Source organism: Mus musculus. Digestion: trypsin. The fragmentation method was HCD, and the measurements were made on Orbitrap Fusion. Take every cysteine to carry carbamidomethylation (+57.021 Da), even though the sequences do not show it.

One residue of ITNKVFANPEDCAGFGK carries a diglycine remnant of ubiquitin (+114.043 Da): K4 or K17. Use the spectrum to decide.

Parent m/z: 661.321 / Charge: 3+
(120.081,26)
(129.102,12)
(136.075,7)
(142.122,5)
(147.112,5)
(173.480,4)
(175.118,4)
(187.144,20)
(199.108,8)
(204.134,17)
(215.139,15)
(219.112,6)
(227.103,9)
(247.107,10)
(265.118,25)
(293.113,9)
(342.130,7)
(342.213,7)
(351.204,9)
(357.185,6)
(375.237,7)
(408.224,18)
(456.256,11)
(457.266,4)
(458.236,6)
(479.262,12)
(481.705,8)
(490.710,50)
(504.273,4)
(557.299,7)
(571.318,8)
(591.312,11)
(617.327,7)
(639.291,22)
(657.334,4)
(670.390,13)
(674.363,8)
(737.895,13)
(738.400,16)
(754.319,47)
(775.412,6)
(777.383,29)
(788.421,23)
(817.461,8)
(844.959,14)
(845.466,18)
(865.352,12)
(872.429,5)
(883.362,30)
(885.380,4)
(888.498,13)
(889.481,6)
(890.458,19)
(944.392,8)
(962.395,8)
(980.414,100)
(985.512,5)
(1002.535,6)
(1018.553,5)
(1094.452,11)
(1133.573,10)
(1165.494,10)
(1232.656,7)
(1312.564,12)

Modification at K4 explains y9^2+ at 490.710, y7 at 754.319 and y9 at 980.414; modification at K17 does not. It is on K4, making the peptide ITNK(+114.04)VFANPEDCAGFGK.

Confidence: confident
Explained peaks:
120.081 → F immonium
129.102 → y1-H2O
147.112 → y1
187.144 → a2
199.108 → internal-PE-CO
204.134 → y2
215.139 → b2
219.112 → internal-FA
227.103 → internal-PE
342.130 → internal-PED
342.213 → internal-K(+114.04)V
351.204 → y3
408.224 → y4
456.256 → internal-NK(+114.04)V
458.236 → internal-TNK(+114.04)
479.262 → y5
481.705 → y9-H2O^2+
490.710 → y9^2+
571.318 → b4
639.291 → y6
670.390 → b5
754.319 → y7
817.461 → b6
865.352 → y8-H2O
883.362 → y8
888.498 → b7
962.395 → y9-H2O
980.414 → y9
985.512 → b8-NH3
1002.535 → b8
1094.452 → y10
1165.494 → y11
1312.564 → y12